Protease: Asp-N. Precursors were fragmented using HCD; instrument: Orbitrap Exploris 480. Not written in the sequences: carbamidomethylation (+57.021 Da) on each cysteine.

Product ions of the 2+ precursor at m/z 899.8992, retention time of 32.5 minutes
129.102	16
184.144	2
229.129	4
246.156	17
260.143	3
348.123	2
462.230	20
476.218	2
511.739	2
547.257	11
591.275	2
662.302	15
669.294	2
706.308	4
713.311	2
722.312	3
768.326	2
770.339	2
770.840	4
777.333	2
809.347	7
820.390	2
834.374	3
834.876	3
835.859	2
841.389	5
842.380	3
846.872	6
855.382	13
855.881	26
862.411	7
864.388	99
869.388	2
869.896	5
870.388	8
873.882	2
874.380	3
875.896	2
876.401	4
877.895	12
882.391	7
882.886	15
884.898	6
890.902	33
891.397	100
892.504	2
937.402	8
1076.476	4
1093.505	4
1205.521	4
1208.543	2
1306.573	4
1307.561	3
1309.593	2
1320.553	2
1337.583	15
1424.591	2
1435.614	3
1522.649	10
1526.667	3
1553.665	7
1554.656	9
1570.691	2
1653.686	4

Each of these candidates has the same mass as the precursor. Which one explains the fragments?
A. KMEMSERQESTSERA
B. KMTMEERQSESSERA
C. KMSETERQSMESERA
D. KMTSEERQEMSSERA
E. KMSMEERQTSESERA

The peptide is KMSETERQSMESERA (C). b and y ions matched to peaks: 11 for A, 12 for B, 21 for C, 17 for D and 13 for E.

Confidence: high, 90%
Labelled peaks: 246.156 = y2 +RA | 462.230 = y4 +SE | 591.275 = y5 +E | 722.312 = y6 +M | 809.347 = y7 +S | 937.402 = y8 +Q | 1093.505 = y9 +R | 547.257 = y9^2 | 662.302 = y11^2 +TE | 770.339 = y13^2 +SE | 835.859 = y14^2 +M | 260.143 = b2 +KM | 476.218 = b4 +SE | 706.308 = b6 +TE | 862.411 = b7 +R | 1208.543 = b10 +QSM | 1337.583 = b11 +E | 669.294 = b11^2 | 1553.665 = b13 +SE | 777.333 = b13^2 | 855.382 = b14^2 +R | 229.129 = y2-NH3 | 1076.476 = y9-NH3 | 1205.521 = y10-NH3 | 1306.573 = y11-NH3 | 1435.614 = y12-NH3 | 1522.649 = y13-NH3 | 1653.686 = y14-NH3 | 1320.553 = b11-NH3 | 768.326 = b13-H2O^2 | 846.872 = b14-NH3^2 | 1309.593 = a11 | 890.902 = prec-H2O^2 | 891.397 = prec-NH3^2 | 348.123 = internal-MSE | 770.840 = y13^2 13C | 855.881 = b14^2 13C | 1554.656 = b13 13C